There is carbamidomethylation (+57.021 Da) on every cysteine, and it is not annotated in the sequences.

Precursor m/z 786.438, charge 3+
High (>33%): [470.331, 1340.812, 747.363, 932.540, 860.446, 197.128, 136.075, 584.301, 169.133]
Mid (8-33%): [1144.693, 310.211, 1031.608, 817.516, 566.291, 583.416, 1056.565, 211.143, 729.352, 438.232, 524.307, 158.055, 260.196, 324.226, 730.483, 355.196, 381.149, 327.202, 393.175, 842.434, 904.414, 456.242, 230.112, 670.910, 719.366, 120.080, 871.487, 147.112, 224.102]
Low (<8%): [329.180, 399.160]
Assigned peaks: imm(F) at 120.080; imm(Y) at 136.075; y1 at 147.112; b1 at 158.055; internal-PV-CO at 169.133; internal-PV at 197.128; internal-IP at 211.143; internal-TQ at 230.112; y2 at 260.196; internal-IPV at 310.211; internal-LPL at 324.226; internal-PSGL at 355.196; b4-H2O at 381.149; internal-TQY at 393.175; b4 at 399.160; internal-PSGLT at 456.242; y4 at 470.331; internal-PVLVD at 524.307; y5 at 583.416; internal-PSGLTQ at 584.301; y12 2+ at 670.910; y6 at 730.483; y7 at 817.516; b8 at 904.414; y8 at 932.540; y9 at 1031.608; y10 at 1144.693; y12 at 1340.812
Peptide matches:
- [+43.0058]-NPSGLTQYIPVLVDSFLPLLK: 99%
Mods: carbamylation on the N-terminus
Molecular formula: C111H177N25O31
Theoretical neutral mass: 2356.3042 Da
Bond coverage: 13 of 20
From protein: Stalled ribosome sensor GCN1 (GCN1, Q92616)
Species: Homo sapiens
Neutral mass: 2356.292 Da
Order taken from the database: P2-G4, L5-Y8, P10-V11, P18-L19

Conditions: Species of origin: Homo sapiens. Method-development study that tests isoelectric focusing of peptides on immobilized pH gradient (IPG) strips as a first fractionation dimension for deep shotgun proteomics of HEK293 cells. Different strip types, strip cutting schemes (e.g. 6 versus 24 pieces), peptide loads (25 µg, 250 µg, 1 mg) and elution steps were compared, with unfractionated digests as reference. Sample conditions: run type: fraction series; strain: HEK293; material: cells; dose: 1 mg peptide; fraction: 01. Proteins were subjected to digestion with trypsin. MS/MS fragmentation: HCD.